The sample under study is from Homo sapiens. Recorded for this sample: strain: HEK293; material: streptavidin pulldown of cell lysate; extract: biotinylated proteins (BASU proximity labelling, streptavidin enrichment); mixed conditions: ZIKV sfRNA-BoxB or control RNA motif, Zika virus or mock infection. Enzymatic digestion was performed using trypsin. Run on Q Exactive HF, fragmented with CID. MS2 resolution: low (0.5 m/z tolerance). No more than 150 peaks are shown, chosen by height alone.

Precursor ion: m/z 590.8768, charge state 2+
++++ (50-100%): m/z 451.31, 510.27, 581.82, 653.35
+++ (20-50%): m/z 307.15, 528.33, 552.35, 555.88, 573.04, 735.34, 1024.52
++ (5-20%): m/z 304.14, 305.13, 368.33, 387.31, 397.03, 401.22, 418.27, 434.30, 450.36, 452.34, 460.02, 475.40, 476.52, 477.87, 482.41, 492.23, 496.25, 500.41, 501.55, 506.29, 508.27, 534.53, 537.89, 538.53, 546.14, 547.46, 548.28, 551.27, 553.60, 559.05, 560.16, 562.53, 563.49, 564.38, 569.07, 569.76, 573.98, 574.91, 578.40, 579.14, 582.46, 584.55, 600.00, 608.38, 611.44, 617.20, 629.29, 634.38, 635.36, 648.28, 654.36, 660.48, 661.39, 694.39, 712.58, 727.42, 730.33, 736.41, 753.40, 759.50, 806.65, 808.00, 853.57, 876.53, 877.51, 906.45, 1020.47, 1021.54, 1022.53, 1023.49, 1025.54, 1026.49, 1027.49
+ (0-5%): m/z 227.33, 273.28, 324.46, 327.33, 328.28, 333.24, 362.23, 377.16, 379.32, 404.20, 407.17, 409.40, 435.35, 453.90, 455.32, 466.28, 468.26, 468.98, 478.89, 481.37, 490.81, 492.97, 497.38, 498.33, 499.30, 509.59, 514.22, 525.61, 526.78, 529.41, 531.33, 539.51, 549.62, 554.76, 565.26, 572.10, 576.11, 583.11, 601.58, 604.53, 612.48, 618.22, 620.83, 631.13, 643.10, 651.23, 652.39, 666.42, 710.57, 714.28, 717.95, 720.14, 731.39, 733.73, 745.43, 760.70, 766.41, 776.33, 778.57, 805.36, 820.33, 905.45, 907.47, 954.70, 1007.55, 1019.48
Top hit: LLTSITTK[TMTpro]
Match confidence: confident, 99%
Molecular formula: C47[13C]7H98N10[15N]2O16 | Calculated mass: 1179.7399 Da | Explained intensity: 30% | Backbone bonds with an ion: 5 of 7 | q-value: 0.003 | Protein match: Anillin (ANLN, Q9NQW6) | Precursor neutral mass: 1179.739 Da | Order taken from the database: S4-I5
Peak assignments: 451.31 -> y1 | 452.34 -> y1 M+1 | 477.87 -> y6^2 | 510.27 -> b5-H2O | 528.33 -> b5 | 529.41 -> b5 M+1 | 552.35 -> y2 | 581.82 -> parent-H2O^2 | 611.44 -> b6-H2O | 612.48 -> b6-H2O M+1 | 629.29 -> b6 | 653.35 -> y3 | 654.36 -> y3 M+1 | 730.33 -> b7 | 731.39 -> b7 M+1 | 853.57 -> y5